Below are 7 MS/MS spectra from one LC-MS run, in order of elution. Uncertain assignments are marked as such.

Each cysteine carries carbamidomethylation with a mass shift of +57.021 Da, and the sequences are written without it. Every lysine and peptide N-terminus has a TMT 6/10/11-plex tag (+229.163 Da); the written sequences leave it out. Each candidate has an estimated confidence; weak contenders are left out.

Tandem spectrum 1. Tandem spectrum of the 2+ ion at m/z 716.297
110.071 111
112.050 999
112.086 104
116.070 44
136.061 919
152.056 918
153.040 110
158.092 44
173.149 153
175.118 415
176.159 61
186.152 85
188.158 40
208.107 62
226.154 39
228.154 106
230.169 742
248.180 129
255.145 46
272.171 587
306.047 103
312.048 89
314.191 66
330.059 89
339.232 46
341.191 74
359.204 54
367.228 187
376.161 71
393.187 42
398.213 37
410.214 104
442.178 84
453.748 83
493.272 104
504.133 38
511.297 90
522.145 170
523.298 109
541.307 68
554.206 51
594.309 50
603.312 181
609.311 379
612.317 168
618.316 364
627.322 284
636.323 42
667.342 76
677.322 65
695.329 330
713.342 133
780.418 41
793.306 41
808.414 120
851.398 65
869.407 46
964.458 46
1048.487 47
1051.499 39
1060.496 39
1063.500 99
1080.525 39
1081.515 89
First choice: HGS[Phospho]SDISS[Phospho]PR
Confidence: about even, 55%
Alternatives: HGS[Phospho]SDIS[Phospho]SPR (less likely, 20%); HGSS[Phospho]DISS[Phospho]PR (less likely, 15%)
The fragments leave the site open.
Protein: BUD13 homolog (BUD13, Q9BRD0)
Ion assignments under the best match:
whole tag: 230.169
y2: 272.171
y1: 175.118
b5-H3PO4: 695.329
b1: 367.228
b6-H3PO4: 808.414
immonium H: 110.071
immonium R-NH3: 112.086
b3-H3PO4: 493.272
y3-H3PO4: 341.191
y5-H3PO4: 541.307
a1: 339.232
y2-NH3: 255.145
y1-NH3: 158.092
b5: 793.306

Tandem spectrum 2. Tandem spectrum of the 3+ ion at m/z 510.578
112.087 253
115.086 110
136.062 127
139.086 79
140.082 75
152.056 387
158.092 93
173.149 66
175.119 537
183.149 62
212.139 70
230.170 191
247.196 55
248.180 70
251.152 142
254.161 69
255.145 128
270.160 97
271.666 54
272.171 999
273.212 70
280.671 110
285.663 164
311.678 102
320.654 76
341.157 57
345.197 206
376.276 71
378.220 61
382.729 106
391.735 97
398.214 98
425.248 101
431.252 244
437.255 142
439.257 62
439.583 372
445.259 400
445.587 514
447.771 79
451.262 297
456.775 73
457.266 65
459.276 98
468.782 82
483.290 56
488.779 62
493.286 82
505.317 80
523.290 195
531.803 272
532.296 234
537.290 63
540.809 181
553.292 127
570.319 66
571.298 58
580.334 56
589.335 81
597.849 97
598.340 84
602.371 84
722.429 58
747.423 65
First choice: DRS[Phospho]PIRGS[Phospho]PR
Confidence: highly likely, 90%
Modifications: phosphorylation on S3 and phosphorylation on S8; Molecular formula: C54[13C]4H103N20[15N]O23P2; Backbone bonds with an ion: 4 of 9; Protein: Nuclear receptor coactivator 5 (NCOA5, Q9HCD5)
Ion assignments:
y2: 272.171
y1: 175.119
immonium R-NH3: 112.087
b1: 345.197
whole tag: 230.170
b3-H3PO4++: 285.663
b2++: 251.152
y2-NH3: 255.145
y7-H3PO4++: 382.729
y4-H3PO4: 398.214
y1-NH3: 158.092
b6-H3PO4++: 468.782
y2-H2O: 254.161
b3-H3PO4: 570.319
b2-H2O: 483.290

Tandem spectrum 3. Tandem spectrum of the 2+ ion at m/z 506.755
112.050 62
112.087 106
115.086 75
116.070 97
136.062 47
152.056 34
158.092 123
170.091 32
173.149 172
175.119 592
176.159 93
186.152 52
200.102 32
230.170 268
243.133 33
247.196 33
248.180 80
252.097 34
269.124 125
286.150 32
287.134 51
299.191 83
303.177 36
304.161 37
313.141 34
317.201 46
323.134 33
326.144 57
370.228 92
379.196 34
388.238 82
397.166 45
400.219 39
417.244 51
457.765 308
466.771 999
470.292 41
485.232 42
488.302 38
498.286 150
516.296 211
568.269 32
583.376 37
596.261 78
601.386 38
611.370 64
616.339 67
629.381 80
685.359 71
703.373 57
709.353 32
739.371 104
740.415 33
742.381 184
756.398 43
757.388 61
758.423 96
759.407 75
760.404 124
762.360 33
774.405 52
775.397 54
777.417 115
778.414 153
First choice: S[Phospho]AAVAER
Confidence: about even, 60%
Ion assignments:
y1: 175.119
p-H3PO4++: 457.765
whole tag: 230.170
y1-NH3: 158.092
immonium R-NH3: 112.087
b2-H3PO4: 370.228
y6: 616.339
b5-H3PO4: 611.370
y2-NH3: 287.134
b1: 397.166
y2: 304.161
b6-H3PO4: 740.415
y2-H2O: 286.150
b5: 709.353

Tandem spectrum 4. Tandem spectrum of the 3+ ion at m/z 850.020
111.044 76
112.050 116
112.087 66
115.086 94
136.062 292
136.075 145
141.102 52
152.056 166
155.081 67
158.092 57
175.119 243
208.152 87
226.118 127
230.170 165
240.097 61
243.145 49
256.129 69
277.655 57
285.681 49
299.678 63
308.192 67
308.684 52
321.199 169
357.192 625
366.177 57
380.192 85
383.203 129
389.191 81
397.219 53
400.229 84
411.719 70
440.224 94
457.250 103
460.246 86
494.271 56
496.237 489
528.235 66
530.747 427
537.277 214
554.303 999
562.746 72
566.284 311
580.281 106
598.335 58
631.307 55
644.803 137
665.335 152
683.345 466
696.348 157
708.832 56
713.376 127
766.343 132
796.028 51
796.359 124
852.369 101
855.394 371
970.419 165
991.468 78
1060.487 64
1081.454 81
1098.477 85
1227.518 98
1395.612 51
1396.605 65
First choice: M[Oxidation]REDYDS[Phospho]VEQDGDEPGPQR
Confidence: almost certain, 99%
Modifications: oxidation on M1 and phosphorylation on S7; Molecular formula: C97[13C]4H156N28[15N]O44PS; Backbone bonds with an ion: 11 of 18; Protein: RNA-binding protein 8A (RBM8A, Q9Y5S9)
Ion assignments:
y5: 554.303
y6: 683.345
y8: 855.394
y1: 175.119
y5-NH3: 537.277
whole tag: 230.170
y9: 970.419
y6-H2O: 665.335
immonium Y: 136.075
y3-NH3: 383.203
b4-CH4SO: 713.376
int PQ: 226.118
y4: 457.250
y11: 1227.518
y4-NH3: 440.224
int PGPQ: 380.192
y10: 1098.477
y3: 400.229
b4++: 389.191
y10-NH3: 1081.454
b6-CH4SO: 991.468
b7-H3PO4++: 562.746
int PG: 155.081
b6++: 528.235
immonium R-NH3: 112.087
y13-H3PO4 M+1: 1396.605
y5++: 277.655
y1-NH3: 158.092
y13-H3PO4: 1395.612

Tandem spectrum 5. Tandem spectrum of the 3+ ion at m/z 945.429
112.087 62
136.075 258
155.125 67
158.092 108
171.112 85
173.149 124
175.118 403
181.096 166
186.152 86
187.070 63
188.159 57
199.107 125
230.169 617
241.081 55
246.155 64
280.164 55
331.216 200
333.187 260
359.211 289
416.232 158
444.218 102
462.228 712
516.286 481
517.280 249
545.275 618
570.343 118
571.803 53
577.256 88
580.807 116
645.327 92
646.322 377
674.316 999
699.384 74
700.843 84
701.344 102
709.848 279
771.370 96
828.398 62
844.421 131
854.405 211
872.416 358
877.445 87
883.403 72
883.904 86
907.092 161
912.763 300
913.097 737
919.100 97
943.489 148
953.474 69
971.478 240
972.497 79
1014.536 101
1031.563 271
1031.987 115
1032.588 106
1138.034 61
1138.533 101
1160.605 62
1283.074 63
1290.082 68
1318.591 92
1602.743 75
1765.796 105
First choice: EGEEPTVYS[Phospho]DEEEPKDESAR
Confidence: almost certain, 99%
Modifications: phosphorylation on S9; Molecular formula: C110[13C]8H183N26[15N]2O50P; Backbone bonds with an ion: 16 of 19; Protein: Membrane-associated progesterone receptor component 1 (PGRMC1, O00264)
Ion assignments:
b4: 674.316
p-H3PO4+++ M+1: 913.097
y4: 462.228
b3: 545.275
whole tag: 230.169
y7++: 516.286
y1: 175.118
a4: 646.322
b6: 872.416
p-H3PO4+++: 912.763
b1: 359.211
y10++: 709.848
y7: 1031.563
y3: 333.187
immonium Y: 136.075
a3: 517.280
b7: 971.478
b6-H2O: 854.405
a1: 331.216
int PT-H2O: 181.096
b2: 416.232
a7: 943.489
a6: 844.421
int PT: 199.107
int PKD: 570.343
y8++: 580.807
y16-H3PO4++: 1031.987
y1-NH3: 158.092
y13-H3PO4: 1765.796
y4-H2O: 444.218
y10-H2O++ M+1: 701.344
y7-NH3: 1014.536
b16-H3PO4++ M+1: 1138.533
b5: 771.370
b10-H3PO4: 1318.591
y9++: 645.327
y5: 577.256
y13-H3PO4++ M+1: 883.904
int PT-CO: 171.112
y10-H2O++: 700.843
y12-H3PO4: 1602.743
int EPKD: 699.384
y13-H3PO4++: 883.403
b7-H2O: 953.474
y2: 246.155
int GE: 187.070
immonium R-NH3: 112.087
y8: 1160.605
b16-H3PO4++: 1138.034
y8-H2O++: 571.803

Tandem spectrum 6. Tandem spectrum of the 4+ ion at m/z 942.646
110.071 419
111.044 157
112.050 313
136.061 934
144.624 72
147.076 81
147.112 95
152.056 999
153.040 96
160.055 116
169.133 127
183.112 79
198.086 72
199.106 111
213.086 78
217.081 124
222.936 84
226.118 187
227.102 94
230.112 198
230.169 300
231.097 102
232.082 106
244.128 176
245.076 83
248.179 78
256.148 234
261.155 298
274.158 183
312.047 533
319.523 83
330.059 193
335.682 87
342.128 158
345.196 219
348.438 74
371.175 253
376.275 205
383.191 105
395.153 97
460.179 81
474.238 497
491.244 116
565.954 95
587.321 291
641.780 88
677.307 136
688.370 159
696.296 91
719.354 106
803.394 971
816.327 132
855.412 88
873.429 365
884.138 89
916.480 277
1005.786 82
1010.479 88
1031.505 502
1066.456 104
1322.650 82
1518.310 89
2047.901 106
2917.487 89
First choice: no peptide assigned

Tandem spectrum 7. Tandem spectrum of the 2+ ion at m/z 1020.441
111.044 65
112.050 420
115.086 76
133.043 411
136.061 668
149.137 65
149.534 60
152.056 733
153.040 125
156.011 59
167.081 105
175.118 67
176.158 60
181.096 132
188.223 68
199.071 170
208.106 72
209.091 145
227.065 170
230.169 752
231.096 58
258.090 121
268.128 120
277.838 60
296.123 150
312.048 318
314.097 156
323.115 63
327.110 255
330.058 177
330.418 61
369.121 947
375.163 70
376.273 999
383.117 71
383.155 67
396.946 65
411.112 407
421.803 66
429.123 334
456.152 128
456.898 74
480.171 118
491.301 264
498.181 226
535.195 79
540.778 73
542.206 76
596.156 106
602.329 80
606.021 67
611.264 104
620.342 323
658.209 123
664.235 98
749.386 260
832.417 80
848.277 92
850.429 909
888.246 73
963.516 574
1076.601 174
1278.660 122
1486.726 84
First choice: unidentified

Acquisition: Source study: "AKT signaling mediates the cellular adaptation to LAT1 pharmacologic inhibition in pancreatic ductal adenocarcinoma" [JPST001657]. Sample from Homo sapiens. Protease for the digest: trypsin. The spectra were recorded on Q Exactive.